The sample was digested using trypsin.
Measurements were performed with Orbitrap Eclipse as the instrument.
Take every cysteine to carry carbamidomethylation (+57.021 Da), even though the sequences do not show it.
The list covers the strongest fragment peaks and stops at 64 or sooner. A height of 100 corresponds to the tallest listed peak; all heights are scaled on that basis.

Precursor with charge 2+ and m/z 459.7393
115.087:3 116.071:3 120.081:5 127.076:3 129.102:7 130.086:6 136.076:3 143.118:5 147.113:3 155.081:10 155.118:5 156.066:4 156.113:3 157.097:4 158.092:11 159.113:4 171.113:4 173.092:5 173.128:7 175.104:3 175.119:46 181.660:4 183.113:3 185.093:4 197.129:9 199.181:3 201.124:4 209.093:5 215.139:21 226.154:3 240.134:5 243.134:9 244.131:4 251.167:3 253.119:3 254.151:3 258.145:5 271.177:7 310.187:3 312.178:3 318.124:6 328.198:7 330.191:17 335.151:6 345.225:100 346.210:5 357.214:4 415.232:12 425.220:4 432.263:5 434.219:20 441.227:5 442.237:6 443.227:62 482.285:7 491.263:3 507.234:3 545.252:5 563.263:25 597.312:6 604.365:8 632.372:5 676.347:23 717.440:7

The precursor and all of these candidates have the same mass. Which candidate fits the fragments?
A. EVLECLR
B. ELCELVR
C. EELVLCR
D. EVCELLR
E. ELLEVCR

Option E: ELLEVCR.

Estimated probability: 0.98
Marked peaks: 158.092: y1-17, 175.119: y1, 215.139: a2, 243.134: b2, 318.124: y2-17, 335.151: y2, 434.219: y3, 545.252: y4-18, 563.263: y4, 676.347: y5